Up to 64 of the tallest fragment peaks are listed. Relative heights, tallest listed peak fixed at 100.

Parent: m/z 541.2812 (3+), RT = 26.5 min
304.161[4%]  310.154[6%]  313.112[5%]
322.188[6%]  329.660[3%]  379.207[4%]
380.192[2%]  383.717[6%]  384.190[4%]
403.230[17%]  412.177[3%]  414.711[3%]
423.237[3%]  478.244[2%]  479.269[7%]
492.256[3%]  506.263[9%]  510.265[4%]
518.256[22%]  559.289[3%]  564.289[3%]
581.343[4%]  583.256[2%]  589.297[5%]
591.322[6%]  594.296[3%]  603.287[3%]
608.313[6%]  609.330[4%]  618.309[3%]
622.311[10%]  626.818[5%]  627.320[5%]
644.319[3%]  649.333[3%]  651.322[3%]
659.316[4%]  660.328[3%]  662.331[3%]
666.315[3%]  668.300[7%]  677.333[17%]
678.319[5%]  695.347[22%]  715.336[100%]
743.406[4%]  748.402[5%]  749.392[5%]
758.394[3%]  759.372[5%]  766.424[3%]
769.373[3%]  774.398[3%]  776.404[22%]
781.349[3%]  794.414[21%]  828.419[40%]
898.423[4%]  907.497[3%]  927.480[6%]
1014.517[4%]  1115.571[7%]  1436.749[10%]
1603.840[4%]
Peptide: GQLAHTSVLGS[-18.0106]ADVER
Reliability: probable, 90%
Close rivals: none
Modified residues: dehydration on S11 | Chemical formula: C68H112N22O24 | Precursor error: -0.1 ppm | Intensity explained: 71% | Bond coverage: 13 of 15 | Protein: Beta-lactamase family protein (CCNA_03294, A0A0H3CB89) | Taxon: Caulobacter vibrioides
Matched peaks:
304.161: y(2)
403.230: y(3)
518.256: y(4)
589.297: y(5)
329.660: y(6)²⁺
715.336: y(7)
828.419: y(8)
414.711: y(8)²⁺
927.480: y(9)
1014.517: y(10)
1115.571: y(11)
626.818: y(12)²⁺
662.331: y(13)²⁺
1436.749: y(14)
608.313: b(6)
695.347: b(7)
794.414: b(8)
907.497: b(9)
618.309: y(12)-NH3²⁺
774.398: y(15)-NH3²⁺
677.333: b(7)-H2O
678.319: b(7)-NH3
776.404: b(8)-H2O
651.322: b(14)-NH3²⁺
766.424: a(8)
313.112: internal GS[-18.0106]AD
322.188: internal LAH
423.237: internal LAHT
627.320: y(12)²⁺ 13C

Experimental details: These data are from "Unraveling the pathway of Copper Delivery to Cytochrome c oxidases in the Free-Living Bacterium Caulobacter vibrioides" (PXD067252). Sample species: Caulobacter vibrioides NA1000. Recorded for this sample: strain: NA1000; material: whole cells. Protein digestion was performed with trypsin. The data come from timsTOF Pro.